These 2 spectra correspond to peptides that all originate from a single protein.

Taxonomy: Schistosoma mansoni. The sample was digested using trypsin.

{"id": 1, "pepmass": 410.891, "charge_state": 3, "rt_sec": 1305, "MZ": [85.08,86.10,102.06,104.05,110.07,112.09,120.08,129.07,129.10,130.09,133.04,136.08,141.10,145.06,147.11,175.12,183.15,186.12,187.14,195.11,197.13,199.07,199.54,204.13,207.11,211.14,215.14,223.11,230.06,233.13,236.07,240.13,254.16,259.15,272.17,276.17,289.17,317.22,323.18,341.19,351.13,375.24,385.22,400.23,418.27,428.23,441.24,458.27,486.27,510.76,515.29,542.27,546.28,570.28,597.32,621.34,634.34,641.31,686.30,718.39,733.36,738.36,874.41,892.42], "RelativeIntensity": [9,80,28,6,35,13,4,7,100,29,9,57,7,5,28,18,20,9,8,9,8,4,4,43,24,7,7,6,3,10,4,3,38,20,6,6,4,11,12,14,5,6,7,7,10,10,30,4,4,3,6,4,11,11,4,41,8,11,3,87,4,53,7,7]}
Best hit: PIKEESETIGK
Reliability: 99%
Ion assignments: y1 147.11, y2 204.13, y3 317.22, y4 418.27, y6 634.34, y8 892.42, y9^2 510.76, b2 211.14, b5 597.32, y1-H2O 129.10, y1-NH3 130.09, y2-H2O 186.12, y8-H2O 874.41, a2 183.15, immonium L/I 86.10, immonium E 102.06

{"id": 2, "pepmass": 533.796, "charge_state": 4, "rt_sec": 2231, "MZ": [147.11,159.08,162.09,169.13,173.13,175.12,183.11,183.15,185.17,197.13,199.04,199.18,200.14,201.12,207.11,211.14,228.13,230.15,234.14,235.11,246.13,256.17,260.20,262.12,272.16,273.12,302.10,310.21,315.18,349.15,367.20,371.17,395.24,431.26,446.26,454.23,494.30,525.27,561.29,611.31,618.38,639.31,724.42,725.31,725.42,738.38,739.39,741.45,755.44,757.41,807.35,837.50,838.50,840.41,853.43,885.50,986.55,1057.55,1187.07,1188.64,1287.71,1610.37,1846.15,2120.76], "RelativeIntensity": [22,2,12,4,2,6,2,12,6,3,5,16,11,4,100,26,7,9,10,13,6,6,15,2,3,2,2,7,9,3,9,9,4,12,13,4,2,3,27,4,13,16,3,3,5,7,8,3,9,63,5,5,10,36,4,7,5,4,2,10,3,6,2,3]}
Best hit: SFNASKPLVTTTKPVN[+0.9840]GELK
Reliability: 99%
Ion assignments: y1 147.11, y2 260.20, y4 446.26, y5 561.29, y7 757.41, y8 885.50, y9 986.55, y11 1188.64, y12 1287.71, b2 235.11, b3 349.15, y7-H2O 739.39, a2 207.11, int. AS 159.08, int. PV-CO 169.13, int. VT-CO 173.13, int. VT-H2O 183.11, int. PL-CO 183.15, int. PV 197.13, int. VT 201.12, int. PL 211.14, int. TK 230.15, int. FN 262.12, int. NAS 273.12, int. N[+0.9840]GE 302.10, int. PLV 310.21, int. PVN[+0.9840]GEL 611.31

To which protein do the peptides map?
Erythrocyte membrane protein, putative (A0A5K4F7L8).